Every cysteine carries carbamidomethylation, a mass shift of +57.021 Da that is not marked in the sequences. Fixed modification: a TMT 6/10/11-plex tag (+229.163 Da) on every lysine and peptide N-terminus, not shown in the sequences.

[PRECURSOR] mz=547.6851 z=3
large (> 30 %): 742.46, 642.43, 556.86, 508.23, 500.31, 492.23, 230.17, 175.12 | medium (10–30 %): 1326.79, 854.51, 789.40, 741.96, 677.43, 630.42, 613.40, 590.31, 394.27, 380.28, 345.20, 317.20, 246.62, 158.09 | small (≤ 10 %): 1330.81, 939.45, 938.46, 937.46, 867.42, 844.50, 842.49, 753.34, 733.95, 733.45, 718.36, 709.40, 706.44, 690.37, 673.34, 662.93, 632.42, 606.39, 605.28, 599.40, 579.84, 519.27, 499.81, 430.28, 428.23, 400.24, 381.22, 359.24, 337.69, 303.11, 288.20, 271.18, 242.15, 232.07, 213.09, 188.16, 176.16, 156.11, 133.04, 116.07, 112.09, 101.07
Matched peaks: 101.07 (Imm-Q) | 112.09 (Imm-R-NH3) | 158.09 (y1-NH3) | 175.12 (y1) | 230.17 (cleaved tag) | 271.18 (y2-NH3) | 288.20 (y2) | 317.20 (b1) | 394.27 (b3(2+)) | 430.28 (b2) | 500.31 (b5(2+)) | 556.86 (b6(2+)) | 606.39 (y8(2+)) | 613.40 (b7(2+)) | 642.43 (y5) | 662.93 (y9(2+)) | 677.43 (b8(2+)) | 854.51 (y7)
Match: SIKPDLIQLR (0.99)
Calculated mass: 1640.0391 Da
Precursor mass error: -3.4 ppm
Intensity explained: 48%
Backbone bonds with an ion: 8 of 9
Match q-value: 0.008
Observed mass: 1640.033 Da
Peptide ends: one end was not made by the enzyme
Residues the ladder does not order: P4-D5

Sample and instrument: The origin of the sample is Mus musculus. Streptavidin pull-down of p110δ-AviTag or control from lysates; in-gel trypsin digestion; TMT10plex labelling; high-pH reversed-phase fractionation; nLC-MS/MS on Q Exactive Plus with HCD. Conditions of this sample: material: CD4+ T cell blasts; extract: streptavidin affinity purification; mixed: p110δ-AviTag vs control pull-down, unstimulated vs TCR-stimulated. The protease used was trypsin. The fragmentation method was HCD, and the measurements were made on Q Exactive Plus.